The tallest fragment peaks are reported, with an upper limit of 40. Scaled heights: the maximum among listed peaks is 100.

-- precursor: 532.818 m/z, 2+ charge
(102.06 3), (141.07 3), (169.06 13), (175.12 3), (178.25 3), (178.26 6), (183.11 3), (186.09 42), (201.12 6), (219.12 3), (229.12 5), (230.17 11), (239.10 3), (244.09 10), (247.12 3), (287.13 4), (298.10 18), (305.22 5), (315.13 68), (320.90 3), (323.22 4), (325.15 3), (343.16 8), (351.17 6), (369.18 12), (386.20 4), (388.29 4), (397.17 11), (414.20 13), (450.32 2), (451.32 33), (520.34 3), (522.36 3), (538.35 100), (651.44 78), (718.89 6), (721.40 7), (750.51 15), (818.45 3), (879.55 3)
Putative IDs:
#1 ANEVISK(tmtpro) | secure
Modifications: a TMTpro tag on K7
Formula: C40[13C]7H82N10[15N]2O15
Calculated monoisotopic mass: 1063.6198 Da
Explained intensity: 84%
Bond coverage: 5 of 6
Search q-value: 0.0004
Residues whose order the peaks leave open: A1-N2
Peak labels: imm(E) (102.06); b2-NH3 (169.06); int(IS-H2O) (183.11); b2 (186.09); int(IS) (201.12); int(EV) (229.12); int(NE) (244.09); a3 (287.13); b3-NH3 (298.10); intact tag (305.22); b3 (315.13); int(NEV-H2O) (325.15); int(NEV) (343.16); a4 (386.20); b4-NH3 (397.17); b4 (414.20); y1 (451.32); y2-H2O (520.34); y2 (538.35); y3 (651.44); y4 (750.51); y5 (879.55)

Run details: Species sampled: Mus musculus. Sample conditions: material: heart. Cleaved with trypsin. How were the spectra acquired? On Orbitrap Fusion Lumos, using HCD.